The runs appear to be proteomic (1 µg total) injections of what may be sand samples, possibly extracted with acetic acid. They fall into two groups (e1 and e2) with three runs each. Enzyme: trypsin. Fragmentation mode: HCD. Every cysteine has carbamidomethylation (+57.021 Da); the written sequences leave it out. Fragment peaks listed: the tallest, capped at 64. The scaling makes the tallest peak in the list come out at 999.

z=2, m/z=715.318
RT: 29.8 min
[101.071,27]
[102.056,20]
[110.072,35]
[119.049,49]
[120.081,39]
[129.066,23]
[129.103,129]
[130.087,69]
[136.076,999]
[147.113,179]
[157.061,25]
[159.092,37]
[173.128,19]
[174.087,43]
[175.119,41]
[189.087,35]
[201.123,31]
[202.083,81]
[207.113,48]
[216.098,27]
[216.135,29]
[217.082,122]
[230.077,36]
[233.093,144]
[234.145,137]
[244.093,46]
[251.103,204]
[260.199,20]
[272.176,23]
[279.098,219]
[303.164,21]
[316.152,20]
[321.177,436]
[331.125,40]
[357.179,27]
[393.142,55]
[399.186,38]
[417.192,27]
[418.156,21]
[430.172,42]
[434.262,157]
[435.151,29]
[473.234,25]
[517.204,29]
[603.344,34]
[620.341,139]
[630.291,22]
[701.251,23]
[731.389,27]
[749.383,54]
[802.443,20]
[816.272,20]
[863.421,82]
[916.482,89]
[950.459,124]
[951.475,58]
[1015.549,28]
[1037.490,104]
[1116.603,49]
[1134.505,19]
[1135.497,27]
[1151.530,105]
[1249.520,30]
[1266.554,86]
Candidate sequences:
1. YDNSSNEWISSK - very high
PTMs: none
Elemental formula: C61H88N16O24
Calculated mass: 1428.6157 Da
Share of listed intensity explained: 76%
Bond coverage: 11 of 11
Peak identities: 102.056 = immonium E | 129.103 = y1-18 | 130.087 = y1-17 | 136.076 = immonium Y | 147.113 = y1 | 159.092 = immonium W | 173.128 = int IS-28 | 174.087 = int NS-28 | 201.123 = int IS | 202.083 = int NS | 216.098 = int NE-28 | 216.135 = y2-18 | 230.077 = int DN | 234.145 = y2 | 244.093 = int NE | 251.103 = a2 | 279.098 = b2 | 303.164 = y3-18 | 321.177 = y3 | 331.125 = int SNE | 393.142 = b3 | 418.156 = int SSNE | 430.172 = int NEW | 434.262 = y4 | 517.204 = int SNEW | 620.341 = y5 | 749.383 = y6 | 863.421 = y7 | 950.459 = y8 | 1037.490 = y9 | 1134.505 = y10-17 | 1151.530 = y10 | 1266.554 = y11